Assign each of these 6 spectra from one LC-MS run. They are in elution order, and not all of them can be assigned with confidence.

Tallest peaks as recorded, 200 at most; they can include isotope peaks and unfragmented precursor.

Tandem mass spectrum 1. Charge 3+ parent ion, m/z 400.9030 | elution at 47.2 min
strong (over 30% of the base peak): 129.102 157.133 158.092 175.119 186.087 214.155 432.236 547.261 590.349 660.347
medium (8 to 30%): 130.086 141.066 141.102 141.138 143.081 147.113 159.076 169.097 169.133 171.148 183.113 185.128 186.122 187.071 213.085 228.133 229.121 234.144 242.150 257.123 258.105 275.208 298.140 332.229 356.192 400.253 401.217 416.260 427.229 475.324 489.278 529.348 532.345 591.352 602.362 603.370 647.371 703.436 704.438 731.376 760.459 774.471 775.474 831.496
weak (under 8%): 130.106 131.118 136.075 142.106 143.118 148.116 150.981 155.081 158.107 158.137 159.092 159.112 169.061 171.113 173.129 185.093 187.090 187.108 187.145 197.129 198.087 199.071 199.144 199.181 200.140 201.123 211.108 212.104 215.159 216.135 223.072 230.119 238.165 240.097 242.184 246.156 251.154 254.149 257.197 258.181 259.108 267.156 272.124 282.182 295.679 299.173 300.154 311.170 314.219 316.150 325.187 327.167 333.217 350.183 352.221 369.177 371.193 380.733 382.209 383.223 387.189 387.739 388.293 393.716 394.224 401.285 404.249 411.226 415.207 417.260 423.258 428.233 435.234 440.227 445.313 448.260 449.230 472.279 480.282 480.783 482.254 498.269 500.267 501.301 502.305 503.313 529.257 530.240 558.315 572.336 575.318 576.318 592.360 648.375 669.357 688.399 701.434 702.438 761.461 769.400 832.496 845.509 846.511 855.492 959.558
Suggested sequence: [Carbamidomethyl]-ALNAALDSIKK, probability 70%
Peak identities: y1-H2O 129.102; a2 214.155; y5 590.349; y7 774.471; y1 147.113; y6 703.436; y2 275.208; y1-NH3 130.086; b4 427.229; b3 356.192; y4 475.324; b2 242.150; internal NAA 257.123; y5 13C 591.352; internal LDS-H2O 298.140; y7 13C 775.474; y6 13C 704.438; y1-H2O 13C 130.106; b4 13C 428.233; internal LDS 316.150; y8 845.509; y4^2+ 238.165; internal LNA 299.173; internal ALD 300.154; y8 13C 846.511; y8^2+ 423.258; y6^2+ 352.221; internal ALDS 387.189; y2-H2O 257.197; y3 388.293; y5-H2O 572.336; y5^2+ 295.679; y7^2+ 387.739; a2 13C 215.159; b5 498.269; y1 13C 148.116; y9 959.558; internal AALD 371.193; y5 13C2 592.360; y9^2+ 480.282; y2-NH3 258.181

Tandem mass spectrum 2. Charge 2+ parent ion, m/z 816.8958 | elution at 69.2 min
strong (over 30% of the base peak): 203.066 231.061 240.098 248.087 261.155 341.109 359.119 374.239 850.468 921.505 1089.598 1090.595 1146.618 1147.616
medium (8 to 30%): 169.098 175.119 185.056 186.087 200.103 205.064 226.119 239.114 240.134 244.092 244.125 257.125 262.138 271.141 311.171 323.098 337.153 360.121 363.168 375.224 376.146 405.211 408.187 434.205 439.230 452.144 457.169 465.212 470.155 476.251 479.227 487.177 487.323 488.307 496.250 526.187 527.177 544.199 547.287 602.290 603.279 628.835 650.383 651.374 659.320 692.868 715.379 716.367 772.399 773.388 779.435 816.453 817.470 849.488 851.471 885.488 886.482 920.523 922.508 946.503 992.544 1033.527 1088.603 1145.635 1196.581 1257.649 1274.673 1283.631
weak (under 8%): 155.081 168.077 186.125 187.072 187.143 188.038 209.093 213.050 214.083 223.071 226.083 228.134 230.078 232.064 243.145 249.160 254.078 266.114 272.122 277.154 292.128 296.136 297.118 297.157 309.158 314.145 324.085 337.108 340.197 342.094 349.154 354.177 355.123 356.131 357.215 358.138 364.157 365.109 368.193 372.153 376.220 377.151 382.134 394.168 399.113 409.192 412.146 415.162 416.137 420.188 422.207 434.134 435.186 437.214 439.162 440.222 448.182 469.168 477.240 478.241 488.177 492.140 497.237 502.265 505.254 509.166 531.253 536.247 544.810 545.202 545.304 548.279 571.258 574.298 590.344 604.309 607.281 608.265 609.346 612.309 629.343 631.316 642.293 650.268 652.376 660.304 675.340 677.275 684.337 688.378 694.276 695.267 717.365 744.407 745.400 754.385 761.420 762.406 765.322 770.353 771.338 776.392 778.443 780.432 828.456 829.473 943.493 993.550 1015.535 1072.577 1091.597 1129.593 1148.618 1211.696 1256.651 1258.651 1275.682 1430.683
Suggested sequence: DDQQGPAAAQYIIN[Deamidated]K, probability 70%; or DDQQGPAAAQ[Deamidated]YIINK, probability 25%
The peaks do not settle the modification site.
Peak identities for the first candidate: y11 1146.618; b2 231.061; y10 1089.598; b3 359.119; y7 850.468; y11 13C 1147.616; y8 921.505; y10 13C 1090.595; a2 203.066; b3-H2O 341.109; y2 262.138; y3 375.224; internal QQ 257.125; y5 651.374; internal PAAAQY 602.290; y4 488.307; y12-NH3 1257.649; y6 779.435; b4 487.177; internal AQY 363.168; b5 544.199; internal GPA 226.119; internal DQ 244.092; internal PAAA 311.171; y7 13C 851.471; y8 13C 922.508; b5-H2O 526.187; internal PAA 240.134; internal PA 169.098; internal AAQY 434.205; internal AQ 200.103; internal PAAAQ 439.230; internal QG 186.087; b5-NH3 527.177; internal AQYI 476.251; y9 992.544; y12 1274.673; internal QYI 405.211; b3 13C 360.121; b4-NH3 470.155; internal AAQ 271.141; y10^2+ 545.304; internal YI 277.154; y6-NH3 762.406; y9 13C 993.550; internal GPAA 297.157; y12-NH3 13C 1258.651; internal QY 292.128; internal GP 155.081; internal YI-CO 249.160; y11 13C2 1148.618; b2-H2O 213.050; b5 13C 545.202; y10 13C2 1091.597; b3-NH3 342.094; b7-H2O 694.276; b4-H2O 469.168; b7-NH3 695.267; y5 13C 652.376; y12 13C 1275.682; y11-NH3 1129.593; b8-H2O 765.322; internal DQQ 372.153; b2 13C 232.064; y10-NH3 1072.577; internal QGPA 354.177; y6 13C 780.432; y3-H2O 357.215; internal QQG 314.145; b4 13C 488.177

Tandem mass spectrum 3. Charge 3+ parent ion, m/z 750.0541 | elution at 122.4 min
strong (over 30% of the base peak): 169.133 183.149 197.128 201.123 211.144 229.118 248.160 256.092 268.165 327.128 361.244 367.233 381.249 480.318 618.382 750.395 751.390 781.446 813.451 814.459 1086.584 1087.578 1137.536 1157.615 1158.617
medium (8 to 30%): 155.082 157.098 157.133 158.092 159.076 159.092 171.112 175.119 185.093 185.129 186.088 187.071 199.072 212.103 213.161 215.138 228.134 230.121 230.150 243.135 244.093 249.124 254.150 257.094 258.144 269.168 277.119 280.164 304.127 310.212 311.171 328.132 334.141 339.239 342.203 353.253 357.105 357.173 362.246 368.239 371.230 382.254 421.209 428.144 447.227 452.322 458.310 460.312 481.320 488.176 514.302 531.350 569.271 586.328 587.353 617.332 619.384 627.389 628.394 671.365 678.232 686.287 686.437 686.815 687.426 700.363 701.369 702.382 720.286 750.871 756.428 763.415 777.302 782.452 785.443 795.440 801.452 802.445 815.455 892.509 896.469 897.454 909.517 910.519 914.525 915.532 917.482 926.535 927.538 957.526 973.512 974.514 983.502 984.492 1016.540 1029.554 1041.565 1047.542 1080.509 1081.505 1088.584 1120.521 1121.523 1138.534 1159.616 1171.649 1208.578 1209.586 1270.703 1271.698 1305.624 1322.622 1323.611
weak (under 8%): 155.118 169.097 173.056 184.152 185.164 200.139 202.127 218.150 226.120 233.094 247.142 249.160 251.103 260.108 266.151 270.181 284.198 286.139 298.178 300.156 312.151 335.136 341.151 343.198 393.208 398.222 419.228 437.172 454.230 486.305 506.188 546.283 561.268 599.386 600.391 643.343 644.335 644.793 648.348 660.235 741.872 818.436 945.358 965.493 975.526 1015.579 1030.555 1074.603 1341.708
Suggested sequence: IPVAVFEGINAGD[Dehydrated]SDYSAVITK, probability 85%
Modifications: dehydration on D13
Peak identities: b8 813.451; y2 248.160; internal PVA 268.165; internal PVAV 367.233; y3 361.244; b5 480.318; b4 381.249; y6 618.382; a2 183.149; b2 211.144; y7 781.446; y11 1137.536; b8 13C 814.459; y2-H2O 230.150; y11 13C 1138.534; b6 627.389; internal PVAVF 514.302; internal FEG 334.141; y8 896.469; a5 452.322; y4 460.312; y9 983.502; internal SAV 258.144; b8-H2O 795.440; b7 756.428; b9 926.535; b5 13C 481.320; y5 531.350; internal PVA 13C 269.168; a4 353.253; b8 13C2 815.455; b3 310.212; y11-NH3 1120.521; y7 13C 782.452; y6 13C 619.384; y12 13C 1209.586; y11-NH3 13C 1121.523; b4 13C 382.254; internal PVAV 13C 368.239; y13 1322.622; y11^2+ 569.271; b9 13C 927.538; y12 1208.578; internal SAVI 371.230; internal GD[Dehydrated]SD 357.105; internal AVFE 447.227; internal YSAV 421.209; b6 13C 628.394; y3 13C 362.246; internal PVAVFE 643.343; y9-H2O 965.493; internal EGI 300.156; internal VAV 270.181; a2 13C 184.152; internal AVI 284.198

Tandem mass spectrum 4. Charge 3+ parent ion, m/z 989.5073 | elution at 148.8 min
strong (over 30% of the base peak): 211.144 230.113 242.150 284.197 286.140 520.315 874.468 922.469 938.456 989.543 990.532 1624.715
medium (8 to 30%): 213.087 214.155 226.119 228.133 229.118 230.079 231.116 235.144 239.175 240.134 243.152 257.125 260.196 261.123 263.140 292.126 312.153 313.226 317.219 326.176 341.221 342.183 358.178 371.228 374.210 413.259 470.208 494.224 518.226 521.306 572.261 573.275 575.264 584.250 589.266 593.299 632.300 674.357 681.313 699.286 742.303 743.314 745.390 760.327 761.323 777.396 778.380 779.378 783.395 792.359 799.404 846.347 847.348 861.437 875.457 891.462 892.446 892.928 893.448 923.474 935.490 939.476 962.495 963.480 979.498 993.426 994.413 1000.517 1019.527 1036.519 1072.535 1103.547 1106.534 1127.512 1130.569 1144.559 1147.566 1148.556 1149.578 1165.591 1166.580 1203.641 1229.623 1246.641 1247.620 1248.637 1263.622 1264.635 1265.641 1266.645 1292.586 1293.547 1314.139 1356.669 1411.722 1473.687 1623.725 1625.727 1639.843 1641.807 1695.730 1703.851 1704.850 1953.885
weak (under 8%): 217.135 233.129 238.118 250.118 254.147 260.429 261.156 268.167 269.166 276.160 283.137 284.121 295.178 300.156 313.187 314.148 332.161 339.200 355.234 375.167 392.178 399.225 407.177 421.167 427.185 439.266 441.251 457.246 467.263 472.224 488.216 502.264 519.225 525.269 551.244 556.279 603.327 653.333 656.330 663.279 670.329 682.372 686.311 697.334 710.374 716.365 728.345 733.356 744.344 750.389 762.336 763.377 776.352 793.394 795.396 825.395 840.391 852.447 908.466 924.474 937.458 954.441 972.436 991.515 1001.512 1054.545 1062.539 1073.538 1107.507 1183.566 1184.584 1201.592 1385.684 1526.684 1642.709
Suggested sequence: GAGPALN[Ammonia-loss]DVLAGQVPIM[Oxidation]VDNLPSSMPYIK, probability 30%
Peak identities: y4 520.315; y8 922.469; y8 13C 923.474; b13 1147.566; y11 1264.635; b14 1246.641; y2 260.196; b10 891.462; y11-NH3 1247.620; y10 1149.578; y11 13C 1265.641; b11 962.495; b9 778.380; b14-NH3 1229.623; y15-NH3 13C 1704.850; y15-NH3 1703.851; b12 1019.527; b9 13C 779.378; y11 13C2 1266.645; b13-NH3 1130.569; y5^2+ 326.176; a12 991.515; a6 439.266; y8 13C2 924.474; b4 283.137; b6 467.263

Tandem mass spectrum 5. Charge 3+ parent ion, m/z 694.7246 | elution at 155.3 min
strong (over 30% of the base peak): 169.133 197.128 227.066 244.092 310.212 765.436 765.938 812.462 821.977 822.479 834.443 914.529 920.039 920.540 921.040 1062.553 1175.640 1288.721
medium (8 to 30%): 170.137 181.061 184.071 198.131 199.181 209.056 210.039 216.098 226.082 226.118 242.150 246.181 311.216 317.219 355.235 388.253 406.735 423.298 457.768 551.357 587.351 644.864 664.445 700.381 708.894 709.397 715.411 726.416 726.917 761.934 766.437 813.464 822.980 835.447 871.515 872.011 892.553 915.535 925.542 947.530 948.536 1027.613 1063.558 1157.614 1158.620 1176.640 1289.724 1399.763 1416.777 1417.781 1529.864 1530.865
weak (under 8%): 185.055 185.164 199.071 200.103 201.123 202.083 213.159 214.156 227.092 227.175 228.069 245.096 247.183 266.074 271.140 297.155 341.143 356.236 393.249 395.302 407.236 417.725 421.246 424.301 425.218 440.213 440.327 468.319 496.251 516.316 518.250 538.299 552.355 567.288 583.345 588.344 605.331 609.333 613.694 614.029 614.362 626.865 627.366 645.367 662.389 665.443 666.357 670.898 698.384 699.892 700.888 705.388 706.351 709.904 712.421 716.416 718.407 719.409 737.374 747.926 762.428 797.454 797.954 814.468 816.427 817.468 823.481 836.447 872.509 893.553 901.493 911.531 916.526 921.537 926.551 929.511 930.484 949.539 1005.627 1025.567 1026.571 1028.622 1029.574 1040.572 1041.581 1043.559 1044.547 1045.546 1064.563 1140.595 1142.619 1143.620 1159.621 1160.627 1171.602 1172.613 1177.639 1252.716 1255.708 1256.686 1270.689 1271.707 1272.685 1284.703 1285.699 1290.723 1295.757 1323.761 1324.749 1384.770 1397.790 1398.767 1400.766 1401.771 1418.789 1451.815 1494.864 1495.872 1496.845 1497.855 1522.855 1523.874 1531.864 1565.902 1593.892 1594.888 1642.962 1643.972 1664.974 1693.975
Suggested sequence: DQPVILQLLDLPQAQAAVK + a sodium ion in place of a proton (+21.982 Da) (site open), probability 90%
Peak identities: internal PV 197.128; internal PV-CO 169.133; b2 244.092; y17^2+ 13C 920.540; y17^2+ 920.039; internal PVI 310.212; y15^2+ 13C 822.479; b2-NH3 227.066; y15^2+ 821.977; y17^2+ 13C2 921.040; y11 1175.640; y14^2+ 13C 765.938; y12 1288.721; y14^2+ 765.436; y8 812.462; y10 1062.553; b10 1157.614; internal ILQ 355.235; y8^2+ 406.735; y2 246.181; y12 13C 1289.724; y11 13C 1176.640; b2-H2O 226.082; internal LQ 242.150; y13 1416.777; y14 1529.864; y16^2+ 13C 872.011; internal PVILQ 551.357; y15^2+ 13C2 822.980; y13^2+ 708.894; y10 13C 1063.558; y8 13C 813.464; internal PVIL 423.298; b10 13C 1158.620; y14^2+ 13C2 766.437; y14 13C 1530.865; y16^2+ 871.515; y6 587.351; y13 13C 1417.781; y13^2+ 13C 709.397; y9 925.542; a2 216.098; internal PVI 13C 311.216; internal IL-CO 199.181; y3 317.219; y13-NH3^2+ 700.381; y4 388.253; internal PV 13C 198.131; y13-NH3 1399.763; internal QP 226.118; internal PV-CO 13C 170.137; y12^2+ 644.864; y7 715.411; y17^2+ 13C3 921.537; y8^2+ 13C 407.236; y12 13C2 1290.723; y16^2+ 13C2 872.509; internal IL 227.175; y13-NH3^2+ 13C 700.888; y13-H2O 1398.767; y17^3+ 13C 614.029; y12-NH3 1271.707; b10 13C2 1159.621; y13^2+ 13C2 709.904; b3 341.143; y5 516.316; b2 13C 245.096; internal PQAQAA 567.288; internal ILQL 468.319; y13-NH3 13C 1400.766; y14 13C2 1531.864; internal QA 200.103; y13-H2O^2+ 699.892; b11 1270.689; y13 13C2 1418.789; y15^2+ 13C3 823.481; y12^2+ 13C 645.367; b4 440.213; internal PQAQA 496.251; y10-H2O 1044.547; internal AQA 271.140; internal ILQ 13C 356.236; y11 13C2 1177.639; y9 13C 926.551; y8 13C2 814.468; y17^3+ 13C2 614.362; internal LQ-CO 214.156; y17^3+ 613.694; y15 13C 1643.972; y15 1642.962; internal PVILQ 13C 552.355; b10-NH3 1140.595; y7-NH3 698.384; internal PVIL 13C 424.301; internal PQA 297.155; internal VI-CO 185.164; y10 13C2 1064.563; b2-NH3 13C 228.069; internal VI 213.159; y17-NH3^2+ 911.531; y2 13C 247.183; y7 13C 716.416; b10 13C3 1160.627; y13-NH3 13C2 1401.771; prec^2+ 1041.581; y10-H2O 13C 1045.546

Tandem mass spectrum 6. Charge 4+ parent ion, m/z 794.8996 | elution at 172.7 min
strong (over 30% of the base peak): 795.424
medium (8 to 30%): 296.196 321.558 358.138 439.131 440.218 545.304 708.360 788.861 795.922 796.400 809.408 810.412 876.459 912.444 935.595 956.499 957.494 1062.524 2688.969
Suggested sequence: VPVIN[Deamidated]GLTNEYHPC[Carbamidomethyl]QVLADVFTYIEQR, probability 45%; or VPVINGLTN[Deamidated]EYHPC[Carbamidomethyl]QVLADVFTYIEQR, probability 10%
Peak identities for the first candidate: y6 809.408; y7 956.499; b3 296.196; y6 13C 810.412; y5 708.360; y4 545.304

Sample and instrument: Organism(s): Cupriavidus metallidurans CH34. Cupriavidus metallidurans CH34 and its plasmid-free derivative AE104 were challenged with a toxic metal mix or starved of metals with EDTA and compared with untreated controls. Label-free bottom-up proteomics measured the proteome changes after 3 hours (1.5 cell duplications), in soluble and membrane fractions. Recorded for this sample: medium: Tris-buffered mineral salt medium with sodium gluconate. Cleavage enzyme: trypsin. Instrument: Orbitrap Exploris 480, HCD.